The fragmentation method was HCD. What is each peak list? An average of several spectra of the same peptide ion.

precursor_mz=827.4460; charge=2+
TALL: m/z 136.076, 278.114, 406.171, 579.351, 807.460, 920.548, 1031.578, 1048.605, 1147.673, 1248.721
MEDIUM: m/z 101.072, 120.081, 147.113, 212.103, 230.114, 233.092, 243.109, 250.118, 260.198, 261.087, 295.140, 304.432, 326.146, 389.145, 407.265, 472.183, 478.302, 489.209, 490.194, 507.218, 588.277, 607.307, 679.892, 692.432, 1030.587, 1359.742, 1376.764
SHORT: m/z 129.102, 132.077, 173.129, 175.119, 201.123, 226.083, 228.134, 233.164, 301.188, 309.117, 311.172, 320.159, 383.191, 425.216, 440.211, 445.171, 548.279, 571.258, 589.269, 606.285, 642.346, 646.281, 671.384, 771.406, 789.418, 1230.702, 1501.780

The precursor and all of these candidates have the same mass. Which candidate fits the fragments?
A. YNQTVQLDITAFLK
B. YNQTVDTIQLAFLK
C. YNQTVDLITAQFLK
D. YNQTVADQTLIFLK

A, sequence YNQTVQLDITAFLK.

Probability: 99%
Peak assignments: 147.113 y_1 +K, 260.198 y_2 +L, 407.265 y_3 +F, 478.302 y_4 +A, 579.351 y_5 +T, 692.432 y_6 +I, 807.460 y_7 +D, 920.548 y_8 +L, 1048.605 y_9 +Q, 1147.673 y_10 +V, 1248.721 y_11 +T, 278.114 b_2 +YN, 406.171 b_3 +Q, 507.218 b_4 +T, 606.285 b_5 +V, 129.102 y_1-H2O, 1030.587 y_9-H2O, 1031.578 y_9-NH3, 1230.702 y_11-H2O, 1359.742 y_12-NH3, 679.892 y_12-H2O 2+, 261.087 b_2-NH3, 389.145 b_3-NH3, 489.209 b_4-H2O, 490.194 b_4-NH3, 588.277 b_5-H2O, 589.269 b_5-NH3, 250.118 a_2, 173.129 int. TV-CO, 201.123 int. TV, 212.103 int. QT-H2O, 228.134 int. VQ, 230.114 int. QT, 243.109 int. NQ, 320.159 int. TAF, 101.072 Q immonium, 120.081 F immonium, 136.076 Y immonium